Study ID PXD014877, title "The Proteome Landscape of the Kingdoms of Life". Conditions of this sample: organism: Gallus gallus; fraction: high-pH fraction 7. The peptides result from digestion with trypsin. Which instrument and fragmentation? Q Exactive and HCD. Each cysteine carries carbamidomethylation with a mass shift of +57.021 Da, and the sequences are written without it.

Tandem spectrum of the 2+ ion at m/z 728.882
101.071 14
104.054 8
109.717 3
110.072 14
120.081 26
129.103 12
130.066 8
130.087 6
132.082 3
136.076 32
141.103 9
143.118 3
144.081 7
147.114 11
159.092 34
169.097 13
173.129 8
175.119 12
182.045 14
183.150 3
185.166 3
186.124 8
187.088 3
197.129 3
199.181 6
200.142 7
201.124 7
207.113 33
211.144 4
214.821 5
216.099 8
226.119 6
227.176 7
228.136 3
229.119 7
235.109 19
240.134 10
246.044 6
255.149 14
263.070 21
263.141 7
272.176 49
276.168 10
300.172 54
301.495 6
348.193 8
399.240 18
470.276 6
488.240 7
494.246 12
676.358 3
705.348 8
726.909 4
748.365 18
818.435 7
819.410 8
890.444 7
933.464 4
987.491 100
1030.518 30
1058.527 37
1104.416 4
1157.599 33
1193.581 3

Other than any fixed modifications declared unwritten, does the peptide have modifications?
No reportable modification.

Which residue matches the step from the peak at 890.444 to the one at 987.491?
A difference of 97.047 is observed; it matches proline (P), residue mass 97.053.

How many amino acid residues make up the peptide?
The peptide is 13 residues long.

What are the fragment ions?
175.119	y(1)
748.365	y(6)
890.444	y(8)
987.491	y(9)
494.246	y(9)^2+
1058.527	y(10)
1157.599	y(11)
300.172	b(2)
399.240	b(3)
470.276	b(4)
272.176	a(2)
141.103	int AP-CO
169.097	int AP
240.134	int APA
120.081	imm. F
159.092	imm. W

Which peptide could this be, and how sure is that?
1) WLVAPAAPEEFAR: firm

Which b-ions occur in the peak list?
b2, b3 and b4.

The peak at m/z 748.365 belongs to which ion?
Peak m/z 748.365 -> y(6): the last 6 residues (PEEFAR), charge 1+.